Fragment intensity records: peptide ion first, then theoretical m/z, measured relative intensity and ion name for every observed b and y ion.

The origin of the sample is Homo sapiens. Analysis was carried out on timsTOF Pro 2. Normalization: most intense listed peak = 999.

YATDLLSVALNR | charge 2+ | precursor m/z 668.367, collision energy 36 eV
289.162 : 749 "y2"
336.155 : 776 "b3"
402.246 : 490 "y3"
451.182 : 598 "b4"
473.283 : 642 "y4"
564.266 : 312 "b5"
572.352 : 544 "y5"
659.383 : 999 "y6"
677.350 : 624 "b6"
772.468 : 669 "y7"
885.552 : 80 "y8"
934.488 : 196 "b9"
1000.579 : 633 "y9"
1101.626 : 589 "y10"
1172.663 : 241 "y11"

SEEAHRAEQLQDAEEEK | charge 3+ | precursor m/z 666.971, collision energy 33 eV
217.082 : 744 "b2"
276.155 : 556 "y2"
519.734 : 858 "b9++"
534.241 : 565 "y4"
576.276 : 801 "b10++"
605.278 : 999 "y5"
697.818 : 792 "b12++"
720.305 : 283 "y6"
723.347 : 811 "y12++"
848.363 : 481 "y7"
891.916 : 594 "y15++"
956.438 : 207 "y16++"

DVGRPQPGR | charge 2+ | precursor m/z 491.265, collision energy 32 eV
232.140 : 168 "y2"
272.124 : 249 "b3"
329.193 : 540 "y3"
428.225 : 87 "b4"
457.252 : 288 "y4"
525.278 : 217 "b5"
554.305 : 999 "y5"
653.337 : 223 "b6"
710.406 : 188 "y6"
750.389 : 385 "b7"
767.427 : 42 "y7"
807.411 : 271 "b8"

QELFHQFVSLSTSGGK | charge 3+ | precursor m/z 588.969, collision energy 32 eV
204.134 : 594 "y2"
258.108 : 560 "b2"
261.156 : 577 "y3"
348.188 : 560 "y4"
371.193 : 207 "b3"
392.193 : 749 "b6++"
449.235 : 740 "y5"
515.261 : 77 "b8++"
518.261 : 525 "b4"
536.267 : 801 "y6"
624.323 : 551 "y12++"
649.352 : 198 "y7"
655.320 : 439 "b5"
697.857 : 663 "y13++"
736.384 : 784 "y8"
752.875 : 534 "b13++"
754.399 : 818 "y14++"
783.378 : 551 "b6"
818.920 : 465 "y15++"
835.452 : 999 "y9"
930.447 : 215 "b7"
982.520 : 431 "y10"
1110.579 : 344 "y11"
1247.638 : 448 "y12"

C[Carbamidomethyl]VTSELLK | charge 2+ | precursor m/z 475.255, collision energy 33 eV
260.106 : 588 "b2"
260.197 : 999 "y2"
361.154 : 414 "b3"
373.281 : 394 "y3"
502.324 : 277 "y4"
577.229 : 190 "b5"
589.356 : 588 "y5"
690.403 : 779 "y6"
789.472 : 174 "y7"

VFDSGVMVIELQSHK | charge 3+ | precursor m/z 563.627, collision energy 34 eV
371.204 : 746 "y3"
506.225 : 999 "b5"
612.346 : 528 "y5"
620.840 : 746 "y11++"
741.389 : 609 "y6"
854.473 : 218 "y7"
953.541 : 551 "y8"
1084.582 : 620 "y9"